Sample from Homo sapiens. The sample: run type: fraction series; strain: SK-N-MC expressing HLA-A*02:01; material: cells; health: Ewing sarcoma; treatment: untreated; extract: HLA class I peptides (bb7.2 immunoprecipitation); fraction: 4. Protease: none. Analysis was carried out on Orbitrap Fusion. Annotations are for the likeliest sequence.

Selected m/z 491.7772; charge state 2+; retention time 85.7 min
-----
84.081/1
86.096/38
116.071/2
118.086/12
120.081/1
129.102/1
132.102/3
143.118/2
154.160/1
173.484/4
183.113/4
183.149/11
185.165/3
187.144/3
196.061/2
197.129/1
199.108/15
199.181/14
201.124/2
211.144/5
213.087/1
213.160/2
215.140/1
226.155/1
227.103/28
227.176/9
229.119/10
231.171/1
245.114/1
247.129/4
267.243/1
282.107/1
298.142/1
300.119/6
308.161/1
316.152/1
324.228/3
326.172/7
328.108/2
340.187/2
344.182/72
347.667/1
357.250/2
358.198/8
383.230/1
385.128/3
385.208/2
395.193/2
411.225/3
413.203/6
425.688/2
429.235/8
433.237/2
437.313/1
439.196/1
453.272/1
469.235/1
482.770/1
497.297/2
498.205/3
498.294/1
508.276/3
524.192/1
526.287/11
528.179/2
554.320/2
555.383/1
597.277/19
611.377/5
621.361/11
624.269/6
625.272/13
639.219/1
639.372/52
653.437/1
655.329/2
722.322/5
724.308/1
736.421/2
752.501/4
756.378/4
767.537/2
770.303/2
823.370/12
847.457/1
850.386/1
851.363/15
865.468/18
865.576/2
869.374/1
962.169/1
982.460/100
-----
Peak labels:
m/z 118.09: y_1+ +V
m/z 247.13: y_2+ +E
m/z 344.18: y_3+ +P
m/z 554.32: y_5+ +PI
m/z 756.38: y_7+ +SD
m/z 227.18: b_2+ +LL
m/z 429.24: b_4+ +SD
m/z 526.29: b_5+ +P
m/z 639.37: b_6+ +I
m/z 736.42: b_7+ +P
m/z 865.47: b_8+ +E
m/z 229.12: y_2-H2O+
m/z 326.17: y_3-H2O+
m/z 411.23: b_4-H2O+
m/z 508.28: b_5-H2O+
m/z 621.36: b_6-H2O+
m/z 847.46: b_8-H2O+
m/z 199.18: a_2+
m/z 498.29: a_5+
m/z 611.38: a_6+
m/z 482.77: precursor-H2O++
m/z 183.11: LS-H2O internal
m/z 183.15: PI-CO internal
m/z 199.11: PE-CO internal
m/z 201.12: LS internal
m/z 211.14: PI internal
m/z 213.09: DP internal
m/z 227.10: PE internal
m/z 282.11: SDP-H2O internal
m/z 298.14: LSD-H2O internal
m/z 300.12: SDP internal
m/z 316.15: LSD internal
m/z 340.19: IPE internal
m/z 413.20: LSDP internal
m/z 86.10: immonium L/I
Best hit: LLSDPIPEV - confident, 99%
PTMs: none | Chemical formula: C45H75N9O15 | Precursor error: +1.6 ppm | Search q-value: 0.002 | Protein's organism: Homo sapiens | Residues whose order the peaks leave open: S3-D4